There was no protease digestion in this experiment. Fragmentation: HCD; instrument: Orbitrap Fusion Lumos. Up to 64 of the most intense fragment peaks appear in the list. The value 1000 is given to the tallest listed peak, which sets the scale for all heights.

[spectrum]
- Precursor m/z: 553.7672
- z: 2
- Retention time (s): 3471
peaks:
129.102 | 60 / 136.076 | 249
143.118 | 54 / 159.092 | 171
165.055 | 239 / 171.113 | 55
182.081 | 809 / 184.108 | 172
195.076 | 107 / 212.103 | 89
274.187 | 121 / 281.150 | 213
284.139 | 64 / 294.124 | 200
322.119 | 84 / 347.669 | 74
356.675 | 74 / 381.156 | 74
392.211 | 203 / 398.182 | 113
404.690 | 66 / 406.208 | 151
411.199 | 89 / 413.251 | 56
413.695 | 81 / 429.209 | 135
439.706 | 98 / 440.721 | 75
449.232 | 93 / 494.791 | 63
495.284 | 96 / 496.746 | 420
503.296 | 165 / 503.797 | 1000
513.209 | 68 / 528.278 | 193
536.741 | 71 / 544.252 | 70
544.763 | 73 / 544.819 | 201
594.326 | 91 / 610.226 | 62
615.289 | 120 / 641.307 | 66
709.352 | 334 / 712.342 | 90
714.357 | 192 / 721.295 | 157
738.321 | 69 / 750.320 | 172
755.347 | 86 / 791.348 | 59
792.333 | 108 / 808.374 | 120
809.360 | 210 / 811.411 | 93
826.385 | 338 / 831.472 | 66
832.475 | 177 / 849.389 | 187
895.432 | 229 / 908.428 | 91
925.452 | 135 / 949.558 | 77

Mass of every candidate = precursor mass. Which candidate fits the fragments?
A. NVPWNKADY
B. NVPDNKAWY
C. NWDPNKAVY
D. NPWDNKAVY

D = NPWDNKAVY. The b and y ion matches total 3 for A, 3 for B, 9 for C and 13 for D.

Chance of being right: 99%
Annotated peaks: 136.076: imm. Y, 143.118: internal-AV-CO, 159.092: imm. W, 171.113: internal-AV, 182.081: y(1), 184.108: a(2), 195.076: b(2)-NH3, 212.103: b(2), 281.150: y(2), 284.139: internal-PW, 381.156: b(3)-NH3, 398.182: b(3), 404.690: b(7)-H2O++, 413.251: internal-NKAV, 413.695: b(7)++, 429.209: internal-DNKA, 439.706: y(7)-NH3++, 496.746: y(8)++, 513.209: b(4), 544.252: internal-WDNK, 544.763: precursor-H2O++, 594.326: y(5), 610.226: b(5)-NH3, 641.307: internal-PWDNK, 709.352: y(6), 712.342: internal-PWDNKA, 738.321: b(6)-NH3, 755.347: b(6), 808.374: b(7)-H2O, 809.360: b(7)-NH3, 826.385: b(7), 895.432: y(7), 908.428: b(8)-NH3, 925.452: b(8)